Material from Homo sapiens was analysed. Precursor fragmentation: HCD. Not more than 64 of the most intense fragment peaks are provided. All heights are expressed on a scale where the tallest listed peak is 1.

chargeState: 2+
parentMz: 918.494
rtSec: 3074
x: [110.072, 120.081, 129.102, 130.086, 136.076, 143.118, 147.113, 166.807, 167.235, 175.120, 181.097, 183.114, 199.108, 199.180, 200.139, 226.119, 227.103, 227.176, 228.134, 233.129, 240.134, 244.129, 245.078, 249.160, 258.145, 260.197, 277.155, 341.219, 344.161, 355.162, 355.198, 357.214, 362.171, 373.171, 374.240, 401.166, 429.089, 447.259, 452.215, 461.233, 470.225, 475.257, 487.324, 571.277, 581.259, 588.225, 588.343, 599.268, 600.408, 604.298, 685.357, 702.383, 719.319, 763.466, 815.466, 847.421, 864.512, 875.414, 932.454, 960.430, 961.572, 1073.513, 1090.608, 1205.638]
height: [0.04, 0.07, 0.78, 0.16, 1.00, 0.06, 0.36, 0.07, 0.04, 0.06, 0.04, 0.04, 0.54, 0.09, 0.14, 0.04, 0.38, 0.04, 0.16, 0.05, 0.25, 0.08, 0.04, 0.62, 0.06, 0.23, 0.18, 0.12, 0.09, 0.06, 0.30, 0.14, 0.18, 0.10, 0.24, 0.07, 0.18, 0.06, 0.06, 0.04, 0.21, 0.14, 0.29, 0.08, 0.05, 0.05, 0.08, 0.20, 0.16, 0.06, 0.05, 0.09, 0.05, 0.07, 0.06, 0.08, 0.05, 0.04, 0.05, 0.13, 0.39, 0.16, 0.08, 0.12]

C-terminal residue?
Lysine, symbol K.

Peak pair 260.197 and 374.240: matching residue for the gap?
Observed 114.043, residue mass 114.043, matched to asparagine (N).

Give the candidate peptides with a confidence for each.
LYPEKDEPTYILNIK
P(correct): 99%

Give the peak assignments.
147.113 (y1); 260.197 (y2); 374.240 (y3); 487.324 (y4); 600.408 (y5); 763.466 (y6); 864.512 (y7); 961.572 (y8); 1090.608 (y9); 1205.638 (y10); 277.155 (b2); 875.414 (b7); 1073.513 (b9); 129.102 (y1-H2O); 130.086 (y1-NH3); 357.214 (y3-NH3); 249.160 (a2); 847.421 (a7); 181.097 (internal-PT-H2O); 199.108 (internal-PT); 199.180 (internal-IL-CO); 200.139 (internal-LN-CO); 227.103 (internal-PE); 227.176 (internal-IL); 228.134 (internal-LN); 240.134 (internal-EK-H2O); 244.129 (internal-KD); 245.078 (internal-DE); 258.145 (internal-EK); 341.219 (internal-ILN); 344.161 (internal-PTY-H2O); 355.162 (internal-EKD-H2O); 355.198 (internal-PEK); 362.171 (internal-PTY); 373.171 (internal-EKD); 470.225 (internal-PEKD); 475.257 (internal-PTYI); 588.343 (internal-PTYIL); 599.268 (internal-PEKDE); 702.383 (internal-PTYILN); 136.076 (imm(Y))